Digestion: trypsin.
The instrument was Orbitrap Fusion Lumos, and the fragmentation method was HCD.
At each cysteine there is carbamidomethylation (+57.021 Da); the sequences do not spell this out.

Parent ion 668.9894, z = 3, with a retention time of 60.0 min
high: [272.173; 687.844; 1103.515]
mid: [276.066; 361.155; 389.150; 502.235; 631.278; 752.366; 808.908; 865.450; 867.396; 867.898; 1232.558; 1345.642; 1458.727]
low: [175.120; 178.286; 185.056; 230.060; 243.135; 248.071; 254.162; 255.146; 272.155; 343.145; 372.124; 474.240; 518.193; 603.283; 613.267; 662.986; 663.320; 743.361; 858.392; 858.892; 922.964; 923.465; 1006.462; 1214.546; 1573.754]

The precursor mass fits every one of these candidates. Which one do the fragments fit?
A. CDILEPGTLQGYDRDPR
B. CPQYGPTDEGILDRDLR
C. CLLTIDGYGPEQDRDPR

(A)

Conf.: 99%
Explained peaks:
mz,ion
272.173,y2
687.844,y12^2+
389.150,b3
276.066,b2
808.908,y14^2+
867.898,b15^2+ 13C
752.366,y13^2+
867.396,b15^2+
631.278,b5
865.450,y15^2+
361.155,a3
502.235,b4
663.320,precursor-NH3^3+
858.892,b15-H2O^2+ 13C
662.986,precursor-H2O^3+
923.465,y16^2+ 13C
175.120,y1
603.283,a5
858.392,b15-H2O^2+
922.964,y16^2+
474.240,a4
248.071,a2
743.361,y13-H2O^2+
613.267,b5-H2O
255.146,y2-NH3
272.155,y4^2+
254.162,y2-H2O
243.135,int(LE)